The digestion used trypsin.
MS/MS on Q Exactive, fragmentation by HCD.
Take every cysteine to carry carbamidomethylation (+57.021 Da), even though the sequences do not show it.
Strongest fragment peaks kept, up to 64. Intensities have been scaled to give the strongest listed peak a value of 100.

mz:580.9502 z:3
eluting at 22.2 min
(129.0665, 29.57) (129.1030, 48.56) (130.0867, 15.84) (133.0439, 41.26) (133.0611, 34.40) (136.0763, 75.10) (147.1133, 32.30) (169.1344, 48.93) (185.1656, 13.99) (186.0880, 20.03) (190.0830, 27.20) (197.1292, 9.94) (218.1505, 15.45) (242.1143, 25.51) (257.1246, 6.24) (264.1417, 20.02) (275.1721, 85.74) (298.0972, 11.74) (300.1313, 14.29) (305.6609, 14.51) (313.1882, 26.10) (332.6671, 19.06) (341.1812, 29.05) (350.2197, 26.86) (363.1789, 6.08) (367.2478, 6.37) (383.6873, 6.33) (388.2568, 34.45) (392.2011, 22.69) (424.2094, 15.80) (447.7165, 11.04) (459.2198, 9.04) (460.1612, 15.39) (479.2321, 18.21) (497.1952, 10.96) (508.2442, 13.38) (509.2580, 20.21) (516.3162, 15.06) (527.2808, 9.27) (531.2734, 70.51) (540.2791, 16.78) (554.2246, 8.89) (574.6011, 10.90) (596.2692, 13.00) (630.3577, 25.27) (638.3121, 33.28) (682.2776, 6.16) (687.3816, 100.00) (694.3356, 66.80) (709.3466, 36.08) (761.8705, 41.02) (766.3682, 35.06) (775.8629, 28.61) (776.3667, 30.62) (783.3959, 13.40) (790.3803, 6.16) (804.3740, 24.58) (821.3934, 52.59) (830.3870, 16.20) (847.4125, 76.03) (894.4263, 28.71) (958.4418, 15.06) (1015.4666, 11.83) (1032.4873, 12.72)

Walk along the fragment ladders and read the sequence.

Precursor m/z = 580.9502, charge = 3+, neutral mass = 1739.829 Da.

y fragments, read from the C-terminus, starting with one water and one proton (19.018):
y1 147.1133: +128.0955 = K
y2 218.1505: +71.0372 = A
y3 275.1721: +57.0216 = G
y4 388.2568: +113.0847 = L/I
y5 516.3162: +128.0594 = Q
y6 630.3577: +114.0415 = N
y7 687.3816: +57.0239 = G
y8 847.4125: +160.0309 = C(+57.02)
y10 1032.4873: +185.0748 = a gap that may be A + N, or G + Q (this step gives no order)
What remains between the final y ion and the whole peptide (MH+)? 708.35 = an unresolved gap

Reading from the N-terminal end, the b series starts at a proton (1.007):
b ion 350.2197: +349.2124 = an unresolved gap
b ion 638.3121: +288.0924 = a gap that may be C(+57.02) + Q (this step gives no order)
b ion 709.3466: +71.0345 = A
b ion 766.3682: +57.0216 = G
b ion 894.4263: +128.0581 = Q

Reading, N- to C-terminus: <gap 349.2124><gap 288.0924>AGQCGNQLGAK (unresolved stretches are given as masses). I and L are not distinguished.

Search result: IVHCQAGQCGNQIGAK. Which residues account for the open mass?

- IVH: calculated 349.211, observed 349.2124
- C[Carbamidomethyl]Q: calculated 288.089, observed 288.0924
Whole peptide: calculated 1739.820 Da, measured 1739.829.

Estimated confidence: almost certain, 99%
Peak identities:
- 147.1133: y1
- 218.1505: y2
- 275.1721: y3
- 388.2568: y4
- 516.3162: y5
- 630.3577: y6
- 687.3816: y7
- 847.4125: y8
- 424.2094: y8^2
- 1032.4873: y10
- 350.2197: b3
- 638.3121: b5
- 709.3466: b6
- 766.3682: b7
- 383.6873: b7^2
- 894.4263: b8
- 447.7165: b8^2
- 129.1030: y1-H2O
- 130.0867: y1-NH3
- 830.3870: y8-NH3
- 958.4418: y9-NH3
- 1015.4666: y10-NH3
- 185.1656: a2
- 129.0665: int AG
- 186.0880: int GQ
- 257.1246: int QAG
- 298.0972: int HC
- 300.1313: int GNQ
- 460.1612: int QCGN
- 497.1952: int HCQA
- 133.0439: immonium C(cam)